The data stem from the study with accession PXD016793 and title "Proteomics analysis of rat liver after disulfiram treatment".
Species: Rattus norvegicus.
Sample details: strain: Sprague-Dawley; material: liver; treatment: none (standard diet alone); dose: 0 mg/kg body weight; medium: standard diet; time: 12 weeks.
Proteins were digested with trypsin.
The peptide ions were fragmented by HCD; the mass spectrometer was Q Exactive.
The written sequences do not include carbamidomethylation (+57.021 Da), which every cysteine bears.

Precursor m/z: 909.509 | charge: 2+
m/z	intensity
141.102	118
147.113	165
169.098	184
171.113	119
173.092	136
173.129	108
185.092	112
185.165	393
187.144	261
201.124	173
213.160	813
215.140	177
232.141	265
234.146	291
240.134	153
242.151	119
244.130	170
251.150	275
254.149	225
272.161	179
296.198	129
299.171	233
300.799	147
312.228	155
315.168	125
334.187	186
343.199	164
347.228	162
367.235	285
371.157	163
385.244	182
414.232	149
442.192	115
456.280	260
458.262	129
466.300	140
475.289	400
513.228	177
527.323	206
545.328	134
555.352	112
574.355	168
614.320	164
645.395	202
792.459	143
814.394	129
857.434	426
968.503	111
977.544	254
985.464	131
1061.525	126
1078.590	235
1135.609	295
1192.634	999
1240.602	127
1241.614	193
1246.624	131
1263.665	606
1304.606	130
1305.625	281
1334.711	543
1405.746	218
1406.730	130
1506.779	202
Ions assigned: y1 +K at 147.11; y2 +S at 234.15; y3 +L at 347.23; y4 +Q at 475.29; y5 +V at 574.36; y6 +A at 645.40; y7 +F at 792.46; y9 +GQ at 977.54; y10 +T at 1078.59; y11 +G at 1135.61; y12 +G at 1192.63; y13 +A at 1263.67; y14 +A at 1334.71; y15 +A at 1405.75; y16 +T at 1506.78; b2 +VL at 213.16; b3 +V at 312.23; b6 +TAA at 555.35; y4-NH3 at 458.26; b5-H2O at 466.30; a2 at 185.17; int(AV) at 171.11; int(TA) at 173.09; int(VT-CO) at 173.13; int(VT) at 201.12; int(QL) at 242.15; int(TAA) at 244.13; int(VTA-H2O) at 254.15; int(VTA) at 272.16; int(AVQ) at 299.17; int(TAAA) at 315.17; int(VTAA) at 343.20; int(LVTA) at 385.24
Peptide: VLVTAAAGGTGQFAVQLSK
How sure: 0.99
Modifications: none; Molecular formula: C81H136N22O25; Calculated monoisotopic mass: 1817.0047 Da; Share of listed intensity explained: 61%; Cleavages seen: 16 of 18; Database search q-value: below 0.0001; Precursor neutral mass: 1817.003 Da